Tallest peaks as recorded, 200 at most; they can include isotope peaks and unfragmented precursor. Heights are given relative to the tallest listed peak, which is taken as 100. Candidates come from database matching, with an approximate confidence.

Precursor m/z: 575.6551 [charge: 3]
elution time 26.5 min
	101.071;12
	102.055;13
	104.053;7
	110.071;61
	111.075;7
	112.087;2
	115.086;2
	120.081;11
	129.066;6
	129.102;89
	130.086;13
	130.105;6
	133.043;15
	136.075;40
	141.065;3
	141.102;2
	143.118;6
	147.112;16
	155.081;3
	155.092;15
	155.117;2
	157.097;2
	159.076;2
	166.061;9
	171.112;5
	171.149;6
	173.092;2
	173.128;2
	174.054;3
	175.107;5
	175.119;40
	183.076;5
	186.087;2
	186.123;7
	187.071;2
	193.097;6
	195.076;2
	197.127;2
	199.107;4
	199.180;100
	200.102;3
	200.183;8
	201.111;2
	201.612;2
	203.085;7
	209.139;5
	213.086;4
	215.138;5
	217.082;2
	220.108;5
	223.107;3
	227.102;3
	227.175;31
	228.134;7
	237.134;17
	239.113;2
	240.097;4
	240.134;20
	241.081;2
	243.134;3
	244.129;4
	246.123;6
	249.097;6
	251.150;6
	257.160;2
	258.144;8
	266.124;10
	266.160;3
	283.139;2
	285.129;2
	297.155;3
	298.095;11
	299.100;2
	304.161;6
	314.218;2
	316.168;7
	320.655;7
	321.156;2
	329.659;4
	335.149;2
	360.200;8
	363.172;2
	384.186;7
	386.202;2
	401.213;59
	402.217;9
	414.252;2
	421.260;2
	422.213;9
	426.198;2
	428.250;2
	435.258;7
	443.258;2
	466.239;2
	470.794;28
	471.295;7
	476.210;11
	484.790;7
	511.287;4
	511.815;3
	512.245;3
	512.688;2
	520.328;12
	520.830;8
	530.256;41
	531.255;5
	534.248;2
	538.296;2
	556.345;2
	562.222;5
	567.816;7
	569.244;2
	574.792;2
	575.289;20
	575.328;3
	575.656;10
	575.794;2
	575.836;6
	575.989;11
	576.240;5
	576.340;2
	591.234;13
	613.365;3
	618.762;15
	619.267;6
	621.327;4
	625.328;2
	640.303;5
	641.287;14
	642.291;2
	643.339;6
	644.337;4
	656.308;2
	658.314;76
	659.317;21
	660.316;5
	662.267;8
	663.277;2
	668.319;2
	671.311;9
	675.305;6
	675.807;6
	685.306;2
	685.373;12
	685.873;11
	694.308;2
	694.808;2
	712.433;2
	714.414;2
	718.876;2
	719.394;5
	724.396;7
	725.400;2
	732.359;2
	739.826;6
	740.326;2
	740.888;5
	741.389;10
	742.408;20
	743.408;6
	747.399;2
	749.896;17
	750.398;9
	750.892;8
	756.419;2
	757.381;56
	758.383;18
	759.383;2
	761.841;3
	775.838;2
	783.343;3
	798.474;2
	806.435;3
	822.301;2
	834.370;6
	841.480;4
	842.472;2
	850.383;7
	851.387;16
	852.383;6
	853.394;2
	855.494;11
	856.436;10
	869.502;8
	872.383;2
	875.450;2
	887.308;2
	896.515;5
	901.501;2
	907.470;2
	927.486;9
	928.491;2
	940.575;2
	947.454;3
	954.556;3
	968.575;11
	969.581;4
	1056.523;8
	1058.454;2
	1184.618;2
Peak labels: 175.119 y1, 304.161 y2, 401.213 y3, 201.111 y3^2+, 530.256 y4, 658.314 y5, 329.659 y5^2+, 757.381 y6, 927.486 y8, 1056.523 y9, 1184.618 y10, 621.327 y11^2+, 685.373 y12^2+, 749.896 y13^2+, 806.435 y14^2+, 227.175 b2, 798.474 b7, 869.502 b8, 435.258 b8^2+, 968.575 b9, 484.790 b9^2+, 384.186 y3-17, 512.245 y4-18, 640.303 y5-18, 641.287 y5-17, 320.655 y5-18^2+, 740.888 y13-18^2+, 199.180 a2, 940.575 a9, 575.656 precursor^3+, 143.118 AV-28 internal, 171.112 AV internal, 186.123 KG internal, 199.107 EP-28 internal, 215.138 LE-28 internal, 227.102 EP internal, 228.134 VQ internal, 240.134 EK-18 internal, 243.134 LE internal, 258.144 EK internal, 314.218 KGK internal, 386.202 GKEA internal, 428.250 LEKG internal, 443.258 EKGK internal, 101.071 imm(Q), 102.055 imm(E), 112.087 imm(R-17), 200.183 a2 M+1, 321.156 y5-18^2+ M+1, 402.217 y3 M+1, 531.255 y4 M+1, 575.989 precursor^3+ M+1, 642.291 y5-17 M+1, 659.317 y5 M+1, 660.316 y5 M+2, 685.873 y12^2+ M+1, 750.398 y13^2+ M+1, 758.383 y6 M+1, 759.383 y6 M+2, 928.491 y8 M+1, 969.581 b9 M+1
Candidate: LLEKGKEAVVQEPER
Posterior probability: 0.99
Alternatives: none close
PTMs: none | Theoretical neutral mass: 1723.9468 Da | Error: -2.0 ppm | Matched intensity: 46% | Bond coverage: 14 of 14 | Order not shown by the fragments: none

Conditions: The biological material was derived from Homo sapiens. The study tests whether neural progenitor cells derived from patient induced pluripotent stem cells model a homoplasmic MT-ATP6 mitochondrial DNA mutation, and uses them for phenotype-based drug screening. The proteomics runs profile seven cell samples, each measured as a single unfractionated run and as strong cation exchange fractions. Experimental condition: method: strong cation exchange fractionation; extract: strong cation exchange peptide fraction; fraction: SCX fraction X. Cleavage enzyme: trypsin. The fragmentation method was HCD.